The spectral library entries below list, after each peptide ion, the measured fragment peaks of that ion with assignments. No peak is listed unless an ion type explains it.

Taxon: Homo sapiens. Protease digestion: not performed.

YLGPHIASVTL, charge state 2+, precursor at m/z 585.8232
938.51 | 100 "b9"
233.15 | 93 "y2"
920.50 | 92 "b9-H2O"
136.08 | 50 "immonium Y"
1021.54 | 50 "b10-H2O"
839.44 | 50 "b8"
132.10 | 49 "y1"
821.44 | 46 "b8-H2O"
249.16 | 39 "a2"
1039.56 | 30 "b10"
681.38 | 28 "b6"
653.38 | 22 "a6"
752.41 | 22 "b7"
910.51 | 17 "a9"
215.14 | 12 "y2-H2O"
811.44 | 10 "a8"
568.29 | 10 "b5"
277.16 | 10 "b2"
894.50 | 9 "y9"
201.12 | 8 "int VT"
724.42 | 6 "a7"
520.29 | 6 "b10(2+)"
405.22 | 5 "int LGPH"
576.82 | 5 "prec-H2O(2+)"
183.11 | 5 "int VT-H2O"
Match probability: 99%

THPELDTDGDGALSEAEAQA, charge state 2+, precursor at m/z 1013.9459
1322.59 | 100 "b13"
1209.50 | 94 "b12"
200.10 | 85 "y2-H2O"
1809.77 | 50 "b18"
201.09 | 47 "y2-NH3"
1409.61 | 43 "b14"
218.11 | 35 "y2"
1520.66 | 33 "b15-H2O"
1538.66 | 29 "b15"
909.39 | 28 "b8"
1609.70 | 26 "b16"
605.25 | 25 "b12(2+)"
1081.44 | 23 "b10"
288.12 | 20 "int SEA"
217.08 | 19 "int DT"
289.15 | 18 "y3"
272.12 | 17 "y3-NH3"
239.11 | 14 "b2"
569.74 | 13 "b11(2+)"
417.16 | 10 "int SEAE"
Match probability: 99%

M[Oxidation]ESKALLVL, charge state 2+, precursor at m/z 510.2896
789.42 | 100 "b7"
761.42 | 47 "a7"
676.33 | 44 "b6"
725.42 | 28 "b7-CH4SO"
231.17 | 27 "y2"
132.10 | 25 "y1"
648.34 | 15 "a6"
888.49 | 14 "b8"
824.48 | 13 "b8-CH4SO"
860.49 | 11 "a8"
277.09 | 9 "b2"
563.25 | 9 "b5"
771.41 | 8 "b7-H2O"
213.16 | 7 "y2-H2O"
249.09 | 5 "a2"
426.31 | 5 "int KALL"
545.24 | 4 "b5-H2O"
364.12 | 3 "b3"
743.50 | 3 "y7"
259.07 | 3 "b2-H2O"
870.48 | 3 "b8-H2O"
Match probability: 99%